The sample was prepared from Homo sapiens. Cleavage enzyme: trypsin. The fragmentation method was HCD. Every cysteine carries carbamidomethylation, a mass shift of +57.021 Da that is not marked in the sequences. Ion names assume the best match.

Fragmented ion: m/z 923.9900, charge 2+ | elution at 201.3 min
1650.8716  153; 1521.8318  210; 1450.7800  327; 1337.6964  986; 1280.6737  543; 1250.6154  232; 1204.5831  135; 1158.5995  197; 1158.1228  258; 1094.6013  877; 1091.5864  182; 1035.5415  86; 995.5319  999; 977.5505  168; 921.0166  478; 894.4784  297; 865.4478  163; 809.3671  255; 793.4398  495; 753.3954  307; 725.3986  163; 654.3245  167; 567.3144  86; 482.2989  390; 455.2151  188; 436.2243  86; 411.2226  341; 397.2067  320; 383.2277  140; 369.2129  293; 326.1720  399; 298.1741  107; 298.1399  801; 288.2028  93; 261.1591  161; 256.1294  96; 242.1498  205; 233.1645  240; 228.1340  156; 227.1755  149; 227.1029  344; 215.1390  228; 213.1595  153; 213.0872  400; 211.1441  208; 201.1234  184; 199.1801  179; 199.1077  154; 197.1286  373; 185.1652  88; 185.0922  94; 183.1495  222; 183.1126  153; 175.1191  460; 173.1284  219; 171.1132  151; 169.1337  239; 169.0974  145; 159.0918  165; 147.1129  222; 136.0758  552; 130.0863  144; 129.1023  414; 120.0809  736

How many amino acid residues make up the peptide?
16 residues.

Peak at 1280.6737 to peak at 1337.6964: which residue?
With a residue mass of 57.0215, glycine (G) matches the gap of 57.0227.

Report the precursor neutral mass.
That works out to 1845.965 Da: (m/z − 1.00728) × 2.

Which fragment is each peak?
y1 175.12 | y3 436.22 | y6 793.44 | y7 894.48 | y8 995.53 | y9 1094.60 | y10 1280.67 | y11 1337.70 | y12 1450.78 | y13 1521.83 | y14 1650.87 | b2 197.13 | b3 326.17 | b4 397.21 | b6 567.31 | b7 753.40 | y15-H2O++ 865.45 | a2 169.13 | a3 298.17 | a4 369.21 | a7 725.40 | int. LG 171.11 | int. VT-CO 173.13 | int. VT-H2O 183.11 | int. PL-CO 183.15 | int. TP 199.11 | int. VT 201.12 | int. PL 211.14 | int. PE 227.10 | int. LF-CO 233.16 | int. ALG 242.15 | int. LF 261.16 | int. PEA 298.14 | int. PEAL 411.22 | int. PEALGW 654.32 | imm F 120.08 | imm W 159.09

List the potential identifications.
VPEALGWVTTPLFNFR - 0.99

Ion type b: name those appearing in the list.
b2, b3, b4, b6 and b7.

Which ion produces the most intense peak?
Ion y8 is the peak at m/z 995.5319: the last 8 residues (TTPLFNFR), charge 1+.